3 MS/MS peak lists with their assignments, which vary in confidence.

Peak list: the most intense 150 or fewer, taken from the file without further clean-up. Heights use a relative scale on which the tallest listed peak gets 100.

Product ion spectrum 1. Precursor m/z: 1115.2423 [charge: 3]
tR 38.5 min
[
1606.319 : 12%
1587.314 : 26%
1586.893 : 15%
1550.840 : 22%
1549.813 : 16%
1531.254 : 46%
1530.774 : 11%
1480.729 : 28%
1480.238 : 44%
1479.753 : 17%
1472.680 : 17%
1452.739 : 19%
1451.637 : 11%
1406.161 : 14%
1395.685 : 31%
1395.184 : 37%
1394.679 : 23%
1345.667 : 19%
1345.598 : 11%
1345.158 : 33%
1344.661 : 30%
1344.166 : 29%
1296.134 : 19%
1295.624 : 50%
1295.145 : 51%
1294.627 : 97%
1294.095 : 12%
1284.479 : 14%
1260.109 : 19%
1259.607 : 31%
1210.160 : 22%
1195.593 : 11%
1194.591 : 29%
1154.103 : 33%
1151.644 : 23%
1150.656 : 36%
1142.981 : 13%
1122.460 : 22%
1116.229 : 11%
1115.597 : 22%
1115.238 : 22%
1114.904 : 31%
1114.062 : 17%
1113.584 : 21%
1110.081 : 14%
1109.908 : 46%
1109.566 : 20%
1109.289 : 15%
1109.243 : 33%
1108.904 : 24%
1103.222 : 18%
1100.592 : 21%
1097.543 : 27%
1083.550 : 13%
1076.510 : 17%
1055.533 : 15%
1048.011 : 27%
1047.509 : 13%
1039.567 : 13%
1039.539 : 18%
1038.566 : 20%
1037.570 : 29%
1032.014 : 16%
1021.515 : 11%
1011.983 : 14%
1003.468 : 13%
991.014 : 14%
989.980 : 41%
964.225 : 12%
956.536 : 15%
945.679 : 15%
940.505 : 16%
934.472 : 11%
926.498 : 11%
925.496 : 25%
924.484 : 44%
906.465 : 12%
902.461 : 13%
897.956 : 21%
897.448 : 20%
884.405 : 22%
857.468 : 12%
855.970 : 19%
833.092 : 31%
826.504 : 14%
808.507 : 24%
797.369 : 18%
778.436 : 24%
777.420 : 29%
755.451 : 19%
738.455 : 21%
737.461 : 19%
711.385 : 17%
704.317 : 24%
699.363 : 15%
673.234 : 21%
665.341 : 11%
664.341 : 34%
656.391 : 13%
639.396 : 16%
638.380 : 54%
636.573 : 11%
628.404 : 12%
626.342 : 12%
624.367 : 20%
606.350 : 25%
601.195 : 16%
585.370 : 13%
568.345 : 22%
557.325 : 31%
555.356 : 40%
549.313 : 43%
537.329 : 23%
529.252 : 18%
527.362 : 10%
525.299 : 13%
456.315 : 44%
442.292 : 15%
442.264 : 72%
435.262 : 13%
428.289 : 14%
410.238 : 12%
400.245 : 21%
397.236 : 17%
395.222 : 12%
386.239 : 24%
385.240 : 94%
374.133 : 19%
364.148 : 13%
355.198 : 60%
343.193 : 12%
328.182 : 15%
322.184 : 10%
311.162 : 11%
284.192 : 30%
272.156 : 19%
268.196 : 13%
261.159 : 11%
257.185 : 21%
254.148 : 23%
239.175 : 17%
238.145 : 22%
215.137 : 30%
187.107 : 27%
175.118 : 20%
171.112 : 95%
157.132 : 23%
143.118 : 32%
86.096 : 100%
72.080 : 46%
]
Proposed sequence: VALTGLTVAEYFRDQEGQDVLLFIDNIFR at M+1
ID confidence: 0.90
Fragment assignments: 72.080: V immonium; 86.096: L/I immonium; 143.118: a2; 171.112: b2; 175.118: y1; 215.137: internal LT; 254.148: internal LTG-18; 261.159: internal LF; 272.156: internal LTG; 284.192: b3; 322.184: y2; 328.182: internal DVL; 343.193: internal ALTG; 364.148: internal AEY; 385.240: b4; 435.262: y3; 442.264: b5; 537.329: b6-18; 549.313: y4; 555.356: b6; 638.380: b7-18; 656.391: b7; 664.341: y5; 665.341: y5 iso1; 711.385: b13^2+; 737.461: b8-18; 755.451: b8; 777.420: y6; 808.507: b9-18; 826.504: b9; 897.448: b16^2+; 897.956: b16^2+ iso1; 906.465: y7-18; 924.484: y7; 925.496: y7 iso1; 926.498: y7 iso2; 989.980: b18^2+; 1037.570: y8; 1038.566: y8 iso1; 1039.539: y17^2+; 1039.567: y8 iso2; 1047.509: b19^2+; 1048.011: b19^2+ iso1; 1100.592: b11-18; 1108.904: parent-18^3+; 1109.243: parent-18^3+ iso1; 1114.904: parent^3+; 1115.238: parent^3+ iso1; 1150.656: y9; 1194.591: y19^2+; 1294.627: y21^2+; 1344.166: y22^2+; 1344.661: y22^2+ iso1; 1345.158: y22^2+ iso2; 1345.667: y22^2+ iso3; 1394.679: y23^2+; 1395.184: y23^2+ iso1; 1395.685: y23^2+ iso2; 1479.753: y25^2+; 1549.813: y13

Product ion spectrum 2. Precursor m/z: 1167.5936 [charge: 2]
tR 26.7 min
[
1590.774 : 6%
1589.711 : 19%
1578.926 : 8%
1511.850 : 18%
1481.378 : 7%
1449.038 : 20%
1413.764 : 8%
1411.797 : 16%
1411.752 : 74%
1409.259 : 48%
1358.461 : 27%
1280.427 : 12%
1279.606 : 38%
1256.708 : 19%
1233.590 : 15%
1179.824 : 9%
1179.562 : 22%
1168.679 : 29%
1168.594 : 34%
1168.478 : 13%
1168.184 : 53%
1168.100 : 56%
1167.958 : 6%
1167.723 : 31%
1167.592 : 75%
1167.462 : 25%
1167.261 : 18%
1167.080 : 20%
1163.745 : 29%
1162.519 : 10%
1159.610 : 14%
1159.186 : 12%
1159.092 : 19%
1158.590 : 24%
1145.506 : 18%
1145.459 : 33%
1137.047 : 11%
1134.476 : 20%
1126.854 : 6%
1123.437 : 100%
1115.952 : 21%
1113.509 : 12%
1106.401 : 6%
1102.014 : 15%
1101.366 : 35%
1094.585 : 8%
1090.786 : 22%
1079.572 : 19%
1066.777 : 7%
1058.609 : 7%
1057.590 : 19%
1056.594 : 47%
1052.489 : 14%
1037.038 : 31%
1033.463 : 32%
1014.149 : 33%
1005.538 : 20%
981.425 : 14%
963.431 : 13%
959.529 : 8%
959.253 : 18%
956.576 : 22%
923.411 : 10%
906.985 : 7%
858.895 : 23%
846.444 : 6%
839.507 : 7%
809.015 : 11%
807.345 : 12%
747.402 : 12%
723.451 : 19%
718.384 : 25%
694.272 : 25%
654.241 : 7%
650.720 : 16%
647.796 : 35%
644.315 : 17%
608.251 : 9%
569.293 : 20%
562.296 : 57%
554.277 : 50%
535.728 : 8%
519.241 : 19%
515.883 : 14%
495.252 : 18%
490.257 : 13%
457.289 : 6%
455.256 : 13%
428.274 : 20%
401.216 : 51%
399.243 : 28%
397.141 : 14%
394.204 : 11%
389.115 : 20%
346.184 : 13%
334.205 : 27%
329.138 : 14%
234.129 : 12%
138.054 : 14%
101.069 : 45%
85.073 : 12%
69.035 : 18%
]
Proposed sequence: NFYGGN(deam)GIVGAQVPLGAGVALAC(cam)K
ID confidence: 0.80
Fragment assignments: 101.069: Q immonium; 562.296: y5; 654.241: b6; 718.384: y7; 747.402: y16-17^2+; 807.345: b8-17; 846.444: y9; 923.411: b9; 959.529: y10; 963.431: b10-17; 1033.463: b11-18; 1037.038: y22^2+; 1056.594: y11; 1057.590: y11 iso1; 1158.590: parent-18^2+; 1159.092: parent-18^2+ iso1; 1162.519: b12-17; 1167.592: parent^2+; 1168.100: parent^2+ iso1; 1168.594: parent^2+ iso2; 1179.562: b12; 1411.752: y15

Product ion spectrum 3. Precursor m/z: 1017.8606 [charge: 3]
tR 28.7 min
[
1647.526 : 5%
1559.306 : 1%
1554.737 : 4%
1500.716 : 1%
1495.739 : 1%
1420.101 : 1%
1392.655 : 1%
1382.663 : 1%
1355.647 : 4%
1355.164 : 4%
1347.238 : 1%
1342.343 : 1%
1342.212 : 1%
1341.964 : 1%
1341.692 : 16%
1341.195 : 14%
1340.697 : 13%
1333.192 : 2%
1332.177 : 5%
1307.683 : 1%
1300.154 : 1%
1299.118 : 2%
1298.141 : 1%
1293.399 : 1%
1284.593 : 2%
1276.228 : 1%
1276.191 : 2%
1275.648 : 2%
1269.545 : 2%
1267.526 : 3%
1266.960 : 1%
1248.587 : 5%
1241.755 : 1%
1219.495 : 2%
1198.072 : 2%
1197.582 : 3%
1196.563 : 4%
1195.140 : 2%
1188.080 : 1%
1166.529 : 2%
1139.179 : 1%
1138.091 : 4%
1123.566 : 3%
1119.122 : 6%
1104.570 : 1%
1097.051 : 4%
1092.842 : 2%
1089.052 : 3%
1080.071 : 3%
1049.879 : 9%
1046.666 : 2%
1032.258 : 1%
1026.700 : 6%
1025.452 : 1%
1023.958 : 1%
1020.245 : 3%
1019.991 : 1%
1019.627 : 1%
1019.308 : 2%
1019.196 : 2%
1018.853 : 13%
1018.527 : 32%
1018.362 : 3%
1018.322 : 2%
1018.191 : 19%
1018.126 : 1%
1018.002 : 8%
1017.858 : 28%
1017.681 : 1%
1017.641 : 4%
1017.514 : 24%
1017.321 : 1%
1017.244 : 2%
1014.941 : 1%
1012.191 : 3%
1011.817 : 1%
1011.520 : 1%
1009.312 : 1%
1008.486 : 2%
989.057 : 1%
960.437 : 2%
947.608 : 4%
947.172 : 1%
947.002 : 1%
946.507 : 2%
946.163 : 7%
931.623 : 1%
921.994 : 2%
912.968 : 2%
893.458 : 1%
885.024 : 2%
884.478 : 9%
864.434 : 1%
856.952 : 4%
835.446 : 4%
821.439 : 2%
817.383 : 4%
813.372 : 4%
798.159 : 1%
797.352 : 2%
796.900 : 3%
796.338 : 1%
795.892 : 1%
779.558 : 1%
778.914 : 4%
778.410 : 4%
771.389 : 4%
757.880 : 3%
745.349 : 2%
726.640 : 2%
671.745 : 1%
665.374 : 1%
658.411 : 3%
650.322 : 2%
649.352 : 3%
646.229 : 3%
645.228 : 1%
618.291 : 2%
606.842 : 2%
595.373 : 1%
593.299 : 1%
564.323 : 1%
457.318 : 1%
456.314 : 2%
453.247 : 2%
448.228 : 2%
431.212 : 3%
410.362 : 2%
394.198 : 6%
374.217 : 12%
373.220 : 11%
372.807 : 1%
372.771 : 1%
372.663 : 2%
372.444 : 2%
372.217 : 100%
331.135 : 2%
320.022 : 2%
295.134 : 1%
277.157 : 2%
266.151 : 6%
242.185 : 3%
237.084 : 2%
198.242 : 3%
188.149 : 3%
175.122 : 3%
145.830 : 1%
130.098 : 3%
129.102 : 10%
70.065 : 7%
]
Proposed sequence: no reliable match

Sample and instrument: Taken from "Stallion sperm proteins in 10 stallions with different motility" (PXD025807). Organism of origin: Equus caballus. Protease for the digest: trypsin. MS/MS fragmentation: CID.